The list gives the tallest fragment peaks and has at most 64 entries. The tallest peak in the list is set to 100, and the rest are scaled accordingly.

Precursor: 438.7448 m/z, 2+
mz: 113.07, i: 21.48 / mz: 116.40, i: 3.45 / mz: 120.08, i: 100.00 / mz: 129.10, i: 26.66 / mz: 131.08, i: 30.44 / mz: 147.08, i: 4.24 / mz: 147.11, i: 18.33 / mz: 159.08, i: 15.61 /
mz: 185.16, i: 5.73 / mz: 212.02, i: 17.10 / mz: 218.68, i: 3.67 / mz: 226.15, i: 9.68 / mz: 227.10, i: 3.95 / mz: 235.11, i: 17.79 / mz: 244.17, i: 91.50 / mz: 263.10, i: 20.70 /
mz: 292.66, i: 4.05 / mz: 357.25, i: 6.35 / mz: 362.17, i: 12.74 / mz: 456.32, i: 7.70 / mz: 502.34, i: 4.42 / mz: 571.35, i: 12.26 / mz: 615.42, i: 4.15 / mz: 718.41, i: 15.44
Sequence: GTFDVLPK
Conf.: 99%
Elemental formula: C41H65N9O12
Monoisotopic mass: 875.4753 Da
Share of listed intensity explained: 84%
Bond coverage: 6 of 7
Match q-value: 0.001
Termini: one end was not made by the enzyme
Order not shown by the fragments: G1-T2
Marked peaks:
mz: 113.07, i: 21.48, id: ? / mz: 116.40, i: 3.45, id: ? / mz: 120.08, i: 100.00, id: immonium F / mz: 129.10, i: 26.66, id: y1-H2O / mz: 131.08, i: 30.44, id: a2 / mz: 147.08, i: 4.24, id: ? / mz: 147.11, i: 18.33, id: y1 / mz: 159.08, i: 15.61, id: b2 /
mz: 185.16, i: 5.73, id: ? / mz: 212.02, i: 17.10, id: ? / mz: 218.68, i: 3.67, id: ? / mz: 226.15, i: 9.68, id: y2-H2O / mz: 227.10, i: 3.95, id: ? / mz: 235.11, i: 17.79, id: internal-FD-CO / mz: 244.17, i: 91.50, id: y2 / mz: 263.10, i: 20.70, id: internal-FD /
mz: 292.66, i: 4.05, id: ? / mz: 357.25, i: 6.35, id: y3 / mz: 362.17, i: 12.74, id: internal-FDV / mz: 456.32, i: 7.70, id: y4 / mz: 502.34, i: 4.42, id: ? / mz: 571.35, i: 12.26, id: y5 / mz: 615.42, i: 4.15, id: ? / mz: 718.41, i: 15.44, id: y6

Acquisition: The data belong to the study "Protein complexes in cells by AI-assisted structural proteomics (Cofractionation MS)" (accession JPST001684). Species: Bacillus subtilis subsp. subtilis str. 168. Protein cleavage by trypsin. MS instrument: Q Exactive.